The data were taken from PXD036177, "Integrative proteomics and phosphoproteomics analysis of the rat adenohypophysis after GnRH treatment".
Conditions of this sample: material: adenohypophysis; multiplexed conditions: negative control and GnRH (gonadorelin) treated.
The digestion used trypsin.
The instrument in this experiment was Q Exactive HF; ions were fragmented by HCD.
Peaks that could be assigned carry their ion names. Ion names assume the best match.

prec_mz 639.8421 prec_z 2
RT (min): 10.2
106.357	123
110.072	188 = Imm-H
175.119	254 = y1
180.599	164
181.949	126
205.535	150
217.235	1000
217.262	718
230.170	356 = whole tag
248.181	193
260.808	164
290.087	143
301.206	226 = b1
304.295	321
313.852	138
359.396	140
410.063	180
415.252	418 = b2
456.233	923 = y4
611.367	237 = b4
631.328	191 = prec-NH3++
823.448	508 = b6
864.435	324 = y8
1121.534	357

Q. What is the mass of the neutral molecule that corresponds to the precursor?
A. The m/z less the proton mass (1.00728), all multiplied by 2, is 1277.670 Da.

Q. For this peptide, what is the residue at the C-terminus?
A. Arginine, symbol R.

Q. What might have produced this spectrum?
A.
1) [TMT6plex]-ANPVPDGHSR | very high, 98%

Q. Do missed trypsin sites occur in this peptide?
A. Missed cleavages: none.

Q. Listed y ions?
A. y1, y4 and y8.

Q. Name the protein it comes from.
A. Endothelin-converting enzyme 1 (Ece1, P42893), residues 128 to 137.

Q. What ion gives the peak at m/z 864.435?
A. m/z: 864.435 | Ion: y8 | Description: the last 8 residues (PVPDGHSR), charge 1+